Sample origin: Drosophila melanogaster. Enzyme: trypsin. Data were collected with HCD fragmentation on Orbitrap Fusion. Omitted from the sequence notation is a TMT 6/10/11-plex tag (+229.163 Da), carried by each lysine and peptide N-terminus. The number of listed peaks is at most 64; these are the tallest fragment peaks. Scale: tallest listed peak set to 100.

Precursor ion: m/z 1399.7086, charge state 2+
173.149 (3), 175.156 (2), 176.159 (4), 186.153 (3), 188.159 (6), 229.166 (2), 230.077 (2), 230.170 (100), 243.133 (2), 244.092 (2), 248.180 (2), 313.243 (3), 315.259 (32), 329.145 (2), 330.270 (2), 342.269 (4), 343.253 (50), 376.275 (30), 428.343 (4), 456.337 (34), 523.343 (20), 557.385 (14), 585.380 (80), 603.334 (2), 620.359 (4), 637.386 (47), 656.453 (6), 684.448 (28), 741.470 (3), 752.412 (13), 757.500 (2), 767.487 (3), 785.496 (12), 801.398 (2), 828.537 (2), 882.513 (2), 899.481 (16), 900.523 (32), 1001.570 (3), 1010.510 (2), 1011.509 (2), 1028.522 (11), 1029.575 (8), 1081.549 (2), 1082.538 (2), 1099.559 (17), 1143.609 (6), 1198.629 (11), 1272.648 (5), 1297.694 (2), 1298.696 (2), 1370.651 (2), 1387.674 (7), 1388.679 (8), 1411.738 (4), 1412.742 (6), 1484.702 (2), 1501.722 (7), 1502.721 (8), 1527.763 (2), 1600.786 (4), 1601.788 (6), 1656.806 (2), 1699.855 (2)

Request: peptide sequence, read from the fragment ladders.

Since the precursor at m/z 1399.7086 has charge 2+, its neutral mass is 2797.403 Da.

y ladder from the C-terminus, baseline water + proton = 19.018:
y1 376.275: +357.257 = K(+229.16)
y2 523.343: +147.068 = F
y3 637.386: +114.043 = N
y4 752.412: +115.026 = D
y5 899.481: +147.069 = F
y6 1028.522: +129.041 = E
y7 1099.559: +71.037 = A
y8 1198.629: +99.070 = V
y9 1297.694: +99.065 = V
y10 1411.738: +114.044 = N
From the end of the y ladder to the whole peptide (MH+): 1386.67 = unidentified residues

b-ion ladder, read starting at the N-terminus, from a single proton (1.007):
b1 343.253: +342.246 = L/I with the terminal +229.16
b2 456.337: +113.084 = L/I
b3 585.380: +129.043 = E
b4 684.448: +99.068 = V
b5 785.496: +101.048 = T
b6 900.523: +115.027 = D
b8 1143.609: +243.086 = a gap (could be D + Q, or E + N, or G + W, in either order)
b9 1272.648: +129.039 = E
b10 1387.674: +115.026 = D
b11 1501.722: +114.048 = N
b12 1600.786: +99.064 = V
b13 1699.855: +99.069 = V

From these steps alone: LLEVTD[243.086 Da]EDNVVAEFDNFK. L stands for leucine or isoleucine, which have the same mass.

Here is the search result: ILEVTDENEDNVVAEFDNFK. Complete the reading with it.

243.086 Da is EN, whose residues add up to 243.086.
Its calculated mass is 2797.406 Da, and the precursor gives 2797.403.

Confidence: almost certain
Annotated peaks:
* 230.170 = intact tag
* 585.380 = b3
* 343.253 = b1
* 637.386 = y3
* 456.337 = b2
* 315.259 = a1
* 900.523 = b6
* 376.275 = y1
* 684.448 = b4
* 523.343 = y2
* 1099.559 = y7
* 899.481 = y5
* 557.385 = a3
* 752.412 = y4
* 785.496 = b5
* 1028.522 = y6
* 1198.629 = y8
* 1388.679 = b10 isotope
* 1502.721 = b11 isotope
* 1501.722 = b11
* 1387.674 = b10
* 656.453 = a4
* 1143.609 = b8
* 1412.742 = y10 isotope
* 1601.788 = b12 isotope
* 1272.648 = b9
* 620.359 = y3-NH3
* 1411.738 = y10
* 428.343 = a2
* 1600.786 = b12
* 767.487 = b5-H2O
* 1699.855 = b13
* 1081.549 = y7-H2O
* 1484.702 = b11-NH3
* 882.513 = b6-H2O
* 1298.696 = y9 isotope
* 1082.538 = y7-NH3
* 1370.651 = b10-NH3
* 1011.509 = y6-H2O isotope
* 230.077 = internal DN
* 1297.694 = y9
* 244.092 = internal EN
* 757.500 = a5
* 243.133 = internal LE
* 329.145 = internal DNV
* 1010.510 = y6-H2O